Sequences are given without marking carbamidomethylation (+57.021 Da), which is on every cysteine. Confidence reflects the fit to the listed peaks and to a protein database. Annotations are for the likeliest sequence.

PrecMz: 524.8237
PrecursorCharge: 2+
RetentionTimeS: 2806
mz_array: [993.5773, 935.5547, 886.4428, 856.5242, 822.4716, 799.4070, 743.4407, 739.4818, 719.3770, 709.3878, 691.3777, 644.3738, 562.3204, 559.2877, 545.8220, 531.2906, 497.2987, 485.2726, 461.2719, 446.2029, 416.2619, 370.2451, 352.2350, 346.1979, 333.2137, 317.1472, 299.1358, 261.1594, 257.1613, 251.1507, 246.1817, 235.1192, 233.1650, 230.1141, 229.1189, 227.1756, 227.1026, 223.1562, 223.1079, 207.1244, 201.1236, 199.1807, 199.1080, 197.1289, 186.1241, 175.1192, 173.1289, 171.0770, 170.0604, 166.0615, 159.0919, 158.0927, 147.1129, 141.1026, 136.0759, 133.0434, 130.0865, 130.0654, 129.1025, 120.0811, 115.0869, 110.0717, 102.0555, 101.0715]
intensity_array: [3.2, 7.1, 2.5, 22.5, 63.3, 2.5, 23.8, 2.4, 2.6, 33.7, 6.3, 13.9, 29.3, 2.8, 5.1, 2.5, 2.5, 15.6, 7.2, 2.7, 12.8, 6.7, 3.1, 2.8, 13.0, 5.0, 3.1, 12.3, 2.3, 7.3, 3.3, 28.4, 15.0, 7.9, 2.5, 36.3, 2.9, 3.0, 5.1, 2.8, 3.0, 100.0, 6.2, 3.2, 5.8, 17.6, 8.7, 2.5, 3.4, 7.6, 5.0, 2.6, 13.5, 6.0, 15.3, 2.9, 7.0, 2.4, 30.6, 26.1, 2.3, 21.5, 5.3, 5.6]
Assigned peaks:
m/z 101.0715: Imm-Q
m/z 120.0811: Imm-F
m/z 129.1025: y1-H2O
m/z 130.0865: y1-NH3
m/z 147.1129: y1
m/z 199.1807: a2
m/z 227.1756: b2
m/z 230.1141: internal-TQ
m/z 233.1650: internal-IF-CO
m/z 246.1817: y2
m/z 261.1594: internal-IF
m/z 299.1358: internal-TQS-H2O
m/z 317.1472: internal-TQS
m/z 333.2137: y3
m/z 461.2719: y4
m/z 562.3204: y5
m/z 691.3777: y6-H2O
m/z 709.3878: y6
m/z 822.4716: y7
m/z 935.5547: y8
Peptide call: LIIFTQSVK
Certainty: 0.99
Alternatives: none
Elemental formula: C50H85N11O13
Monoisotopic mass: 1047.6328 Da
Explained intensity: 58%
Bonds covered: 8 of 8
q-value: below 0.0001
Source protein: Sacsin (SACS, Q9NZJ4)
Measured neutral mass: 1047.633 Da
Likely interfering peptide: AGKLDPHLVLDQLR/3 at m/z 525.64, with y1 175.1192, b3 257.1613, b4 370.2451, y3 416.2619, b5 485.2726, y4 531.2906, y5 644.3738, y6 743.4407, y7 856.5242

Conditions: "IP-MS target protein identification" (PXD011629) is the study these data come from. The protease used was trypsin. Fragmentation technique: HCD.